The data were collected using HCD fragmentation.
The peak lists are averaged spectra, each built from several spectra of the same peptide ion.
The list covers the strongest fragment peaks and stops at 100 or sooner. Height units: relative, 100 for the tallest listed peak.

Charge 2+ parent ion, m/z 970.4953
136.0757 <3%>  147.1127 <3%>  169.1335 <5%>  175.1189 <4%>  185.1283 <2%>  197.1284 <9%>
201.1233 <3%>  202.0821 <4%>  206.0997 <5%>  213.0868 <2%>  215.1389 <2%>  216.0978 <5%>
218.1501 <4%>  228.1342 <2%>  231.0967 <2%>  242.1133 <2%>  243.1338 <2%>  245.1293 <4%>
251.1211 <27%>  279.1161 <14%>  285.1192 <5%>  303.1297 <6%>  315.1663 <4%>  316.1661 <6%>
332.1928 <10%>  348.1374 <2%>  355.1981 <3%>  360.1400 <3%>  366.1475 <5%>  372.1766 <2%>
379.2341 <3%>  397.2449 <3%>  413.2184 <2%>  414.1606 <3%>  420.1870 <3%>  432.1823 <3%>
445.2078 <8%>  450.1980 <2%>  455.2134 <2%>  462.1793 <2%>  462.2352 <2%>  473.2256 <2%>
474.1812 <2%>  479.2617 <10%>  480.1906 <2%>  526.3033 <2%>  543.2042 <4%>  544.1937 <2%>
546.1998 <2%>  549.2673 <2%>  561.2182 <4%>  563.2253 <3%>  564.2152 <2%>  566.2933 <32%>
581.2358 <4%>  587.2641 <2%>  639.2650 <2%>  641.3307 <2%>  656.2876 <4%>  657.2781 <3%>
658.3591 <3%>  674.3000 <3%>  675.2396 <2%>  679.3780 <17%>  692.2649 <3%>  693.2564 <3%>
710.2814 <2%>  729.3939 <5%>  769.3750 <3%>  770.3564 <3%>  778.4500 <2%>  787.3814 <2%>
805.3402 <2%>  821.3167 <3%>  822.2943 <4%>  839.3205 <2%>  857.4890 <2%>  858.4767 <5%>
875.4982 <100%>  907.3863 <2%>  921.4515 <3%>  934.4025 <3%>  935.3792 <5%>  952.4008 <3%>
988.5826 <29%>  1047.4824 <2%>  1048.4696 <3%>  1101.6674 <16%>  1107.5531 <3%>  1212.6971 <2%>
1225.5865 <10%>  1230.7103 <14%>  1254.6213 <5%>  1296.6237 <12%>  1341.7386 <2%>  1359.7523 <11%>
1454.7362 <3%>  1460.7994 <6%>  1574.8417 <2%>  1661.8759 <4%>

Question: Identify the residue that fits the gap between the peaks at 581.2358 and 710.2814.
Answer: A residue mass of 129.0426, that of glutamate (E), matches the observed gap of 129.0456.

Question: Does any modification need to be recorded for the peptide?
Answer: No, there is none to report.

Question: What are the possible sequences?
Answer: MFSNTEELLPVISFNAK (confidence 99%)

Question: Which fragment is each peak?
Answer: {"875.4982": "y8", "566.2933": "y5", "988.5826": "y9", "251.1211": "a2", "679.3780": "y6", "1101.6674": "y10", "1230.7103": "y11", "279.1161": "b2", "1359.7523": "y12", "332.1928": "y3", "479.2617": "y4", "197.1284": "int(PV)", "1460.7994": "y13", "303.1297": "int(SNT)", "366.1475": "b3", "169.1335": "int(PV-CO)", "935.3792": "b8-NH3", "858.4767": "y8-NH3", "216.0978": "int(NT)", "285.1192": "int(SNT-H2O)", "202.0821": "int(SN)", "822.2943": "b7-NH3", "218.1501": "y2", "1661.8759": "y15", "581.2358": "b5", "315.1663": "y3-NH3", "147.1127": "y1", "397.2449": "int(PVIS)", "934.4025": "b8-H2O", "563.2253": "b5-H2O", "658.3591": "int(PVISFN)", "692.2649": "b6-H2O", "952.4008": "b8", "420.1870": "int(SFNA)", "1048.4696": "b9-NH3", "821.3167": "b7-H2O", "360.1400": "int(TEE)", "201.1233": "y2-NH3", "693.2564": "b6-NH3", "857.4890": "y8-H2O", "778.4500": "y7", "372.1766": "int(EEL)", "348.1374": "b3-H2O", "1574.8417": "y14", "839.3205": "b7", "473.2256": "int(TEEL)", "231.0967": "int(TE)", "474.1812": "int(NTEE)", "480.1906": "b4", "462.2352": "y4-NH3", "215.1389": "int(EL-CO)", "1047.4824": "b9-H2O", "462.1793": "b4-H2O", "450.1980": "int(FSNT)", "1212.6971": "y11-H2O", "549.2673": "y5-NH3", "1341.7386": "y12-H2O", "243.1338": "int(EL)", "213.0868": "int(TE-H2O)", "564.2152": "b5-NH3", "710.2814": "b6"}

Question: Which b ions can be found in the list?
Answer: b2, b3, b4, b5, b6, b7 and b8.